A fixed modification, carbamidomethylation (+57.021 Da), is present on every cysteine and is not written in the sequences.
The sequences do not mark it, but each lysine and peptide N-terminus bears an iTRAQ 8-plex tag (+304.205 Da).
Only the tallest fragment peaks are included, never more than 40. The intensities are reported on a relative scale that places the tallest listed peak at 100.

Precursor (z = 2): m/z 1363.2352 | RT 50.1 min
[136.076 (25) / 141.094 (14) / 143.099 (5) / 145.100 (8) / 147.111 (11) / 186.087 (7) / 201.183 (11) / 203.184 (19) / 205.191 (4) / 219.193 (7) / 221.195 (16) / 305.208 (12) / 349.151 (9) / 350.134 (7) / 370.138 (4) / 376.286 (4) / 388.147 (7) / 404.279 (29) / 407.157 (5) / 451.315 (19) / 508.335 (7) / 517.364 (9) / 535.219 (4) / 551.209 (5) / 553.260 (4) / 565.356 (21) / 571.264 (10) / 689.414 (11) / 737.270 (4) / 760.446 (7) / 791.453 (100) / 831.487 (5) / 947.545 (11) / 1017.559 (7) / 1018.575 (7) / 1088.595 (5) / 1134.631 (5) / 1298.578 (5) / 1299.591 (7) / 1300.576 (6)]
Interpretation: VIGDAAADAFIENPTEENLK (prob. 90%)
Molecular formula: C106[13C]14H193N29[15N]2O40 | Intensity explained: 22% | Cleavages seen: 9 of 19 | From protein: Mannose-6-phosphate isomerase (C7M84_004860, A0A3R7SV40) | Residues: 161-180 | Protein's organism: Penaeus vannamei
Fragment assignments:
a1	376.286
b1	404.279
y1	451.315
b2	517.364
b4	689.414
b5	760.446
b6	831.487
b8	1017.559
b9	1088.595
y7	1134.631

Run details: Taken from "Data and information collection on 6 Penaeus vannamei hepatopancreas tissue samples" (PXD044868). Species of origin: Penaeus vannamei. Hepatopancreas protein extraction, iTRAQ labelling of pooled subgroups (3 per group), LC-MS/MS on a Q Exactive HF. Sample details: material: hepatopancreas; treatment: white spot syndrome virus infection; time: 12 h post infection. Protease used: trypsin. The data come from Q Exactive HF.